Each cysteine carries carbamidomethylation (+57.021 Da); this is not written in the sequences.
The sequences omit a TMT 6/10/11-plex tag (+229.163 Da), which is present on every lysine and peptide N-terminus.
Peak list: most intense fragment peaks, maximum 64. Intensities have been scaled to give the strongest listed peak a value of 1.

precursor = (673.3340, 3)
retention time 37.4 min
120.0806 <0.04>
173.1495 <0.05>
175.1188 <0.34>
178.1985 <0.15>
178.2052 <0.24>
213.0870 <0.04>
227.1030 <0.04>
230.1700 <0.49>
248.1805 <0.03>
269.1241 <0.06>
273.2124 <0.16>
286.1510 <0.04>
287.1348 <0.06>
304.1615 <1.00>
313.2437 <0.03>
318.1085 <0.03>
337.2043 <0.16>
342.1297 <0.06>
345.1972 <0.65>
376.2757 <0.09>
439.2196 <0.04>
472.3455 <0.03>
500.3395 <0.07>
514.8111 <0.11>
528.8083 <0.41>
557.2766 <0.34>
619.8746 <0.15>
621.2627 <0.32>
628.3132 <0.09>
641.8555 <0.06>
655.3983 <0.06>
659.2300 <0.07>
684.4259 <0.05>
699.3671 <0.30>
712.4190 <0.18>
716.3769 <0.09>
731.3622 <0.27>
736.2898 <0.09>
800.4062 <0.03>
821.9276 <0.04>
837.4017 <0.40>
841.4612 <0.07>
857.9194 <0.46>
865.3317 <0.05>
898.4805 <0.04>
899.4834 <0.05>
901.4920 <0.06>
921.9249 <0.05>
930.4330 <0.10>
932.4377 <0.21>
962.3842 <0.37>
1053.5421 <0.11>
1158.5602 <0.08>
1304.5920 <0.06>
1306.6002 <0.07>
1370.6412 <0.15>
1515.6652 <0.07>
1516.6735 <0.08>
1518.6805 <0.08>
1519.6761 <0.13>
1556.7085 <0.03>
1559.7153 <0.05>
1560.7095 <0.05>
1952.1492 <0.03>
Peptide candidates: {"DPDAAKPEDW(+15.99)DER": "90%"}
Modified residues: oxidation on W10
Theoretical neutral mass: 2016.9794 Da
Error: +0.4 ppm
From protein: Calreticulin (Calr, P14211)
Residues: 210-222
Organism: Mus musculus
Precursor neutral mass: 2016.980 Da
Residues whose order the peaks leave open: P2-D3, A5-K6
Peak assignments: y1 (175.1188), y2 (304.1615), y4 (621.2627), y5 (736.2898), y6 (865.3317), y7 (962.3842), y10(2+) (731.3622), y12(2+) (837.4017), b1 (345.1972), b3 (557.2766), b4 (628.3132), b6(2+) (528.8083), b8(2+) (641.8555), b9(2+) (699.3671), b10(2+) (800.4062), b11(2+) (857.9194), y2-18 (286.1510), y2-17 (287.1348), y11-17 (1559.7153), internal PD (213.0870), internal PE (227.1030), internal DW(+15.99) (318.1085), internal PED (342.1297), internal AAK (500.3395), internal AKPE (655.3983), internal PEDW(+15.99)D (659.2300), internal PDAAK (712.4190), intact tag (230.1700), y11-17 M+1 (1560.7095)

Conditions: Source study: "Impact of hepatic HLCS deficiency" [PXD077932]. Biological source: Mus musculus. The sample: run type: fraction series; material: liver; genotype: Hlcs floxed; time: 24 h fasted; tmt mix: eGFP-injected control and iCre-injected Hlcs liver knockout; fraction: 8. The digest was prepared with trypsin. Data were collected with HCD fragmentation on Orbitrap Fusion Lumos.